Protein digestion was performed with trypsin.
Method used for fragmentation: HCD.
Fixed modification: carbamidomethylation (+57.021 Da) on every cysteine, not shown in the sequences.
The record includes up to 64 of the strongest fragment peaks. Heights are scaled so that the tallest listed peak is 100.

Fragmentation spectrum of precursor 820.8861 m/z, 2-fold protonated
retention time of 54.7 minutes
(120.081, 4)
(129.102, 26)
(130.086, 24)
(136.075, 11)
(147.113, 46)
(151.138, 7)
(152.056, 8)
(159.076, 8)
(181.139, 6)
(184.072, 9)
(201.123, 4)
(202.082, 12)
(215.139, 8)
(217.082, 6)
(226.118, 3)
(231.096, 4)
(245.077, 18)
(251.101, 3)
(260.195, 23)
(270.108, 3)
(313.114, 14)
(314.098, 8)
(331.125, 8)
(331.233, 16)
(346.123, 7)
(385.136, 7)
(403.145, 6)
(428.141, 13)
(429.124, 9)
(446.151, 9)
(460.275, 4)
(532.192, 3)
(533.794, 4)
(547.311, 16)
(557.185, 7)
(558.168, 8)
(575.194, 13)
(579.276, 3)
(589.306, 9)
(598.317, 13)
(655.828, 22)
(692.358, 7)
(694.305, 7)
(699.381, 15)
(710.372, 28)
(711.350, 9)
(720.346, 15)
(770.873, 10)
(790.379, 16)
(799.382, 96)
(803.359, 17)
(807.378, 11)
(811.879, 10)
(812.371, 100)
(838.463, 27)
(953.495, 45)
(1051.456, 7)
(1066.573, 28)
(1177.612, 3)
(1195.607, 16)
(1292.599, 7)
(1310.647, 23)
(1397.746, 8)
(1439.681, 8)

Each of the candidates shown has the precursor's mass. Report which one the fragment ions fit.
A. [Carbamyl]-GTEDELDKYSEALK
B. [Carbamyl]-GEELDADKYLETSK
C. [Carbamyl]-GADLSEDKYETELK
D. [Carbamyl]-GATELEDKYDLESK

A, which is [Carbamyl]-GTEDELDKYSEALK. b and y ions matched: 21 for A, 2 for B, 3 for C and 2 for D.

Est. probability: 0.99
Annotation:
mz,ion
129.102,y1-18
130.086,y1-17
136.075,immonium Y
147.113,y1
184.072,b2-18
202.082,b2
217.082,int SE
231.096,int TE
245.077,int ED
251.101,int YS
260.195,y2
313.114,b3-18
331.125,b3
331.233,y3
346.123,int TED
428.141,b4-18
446.151,b4
460.275,y4
533.794,y9^2
547.311,y5
557.185,b5-18
575.194,b5
589.306,y10-18^2
598.317,y10^2
655.828,y11^2
692.358,y6-18
710.372,y6
711.350,y12-18^2
720.346,y12^2
770.873,y13^2
811.879,precursor-18^2
812.371,precursor-17^2
838.463,y7
953.495,y8
1066.573,y9
1177.612,y10-18
1195.607,y10
1310.647,y11
1439.681,y12